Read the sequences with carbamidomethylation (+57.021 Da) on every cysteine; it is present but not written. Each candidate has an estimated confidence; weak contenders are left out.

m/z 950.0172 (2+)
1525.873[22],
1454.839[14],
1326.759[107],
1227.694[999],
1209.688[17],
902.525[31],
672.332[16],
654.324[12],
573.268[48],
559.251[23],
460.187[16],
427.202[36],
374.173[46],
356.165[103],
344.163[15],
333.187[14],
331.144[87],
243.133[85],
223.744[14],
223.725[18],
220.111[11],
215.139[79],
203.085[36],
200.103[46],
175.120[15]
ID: EIMAQVPLDLIETISAR, probability 99%
Formula: C83H143N21O27S
Precursor error: +0.8 ppm
Matched intensity: 95%
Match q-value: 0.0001
From protein: Putative transcriptional regulator, ArsR family (NVIE_029230, A0A060HUV1)
Position in protein: 146-162
Species: Nitrososphaera viennensis
Stretches of unproven order: E1-I2, P7-D9, L10-I14, S15-A16
Annotated peaks: y1 175.120; y3 333.187; y8 902.525; y11 1227.694; y12 1326.759; y13 1454.839; y14 1525.873; b2 243.133; b3 374.173; b5 573.268; b6 672.332; y11-H2O 1209.688; b3-H2O 356.165; b4-H2O 427.202; b6-H2O 654.324; a2 215.139; AQ internal 200.103; MA internal 203.085; MAQ internal 331.144

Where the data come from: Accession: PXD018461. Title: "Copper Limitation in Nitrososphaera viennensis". Sample: Nitrososphaera viennensis EN76. The study examines how the soil ammonia-oxidizing archaeon Nitrososphaera viennensis responds to copper limitation induced by the chelator TETA. Transcriptomics compared copper-limited and copper-replete cultures. Proteomics covered only two copper-limited cultures harvested on day 13, with no control proteomes. The sample: strain: EN76; material: cells; treatment: copper limitation (TETA chelator); time: 13 days; extract: TRIzol protein extract. Cleavage enzyme: trypsin. Analysis was carried out on Q Exactive Plus. The peak lists were processed by MaxQuant, which moves fragments of known charge to their 1+ m/z.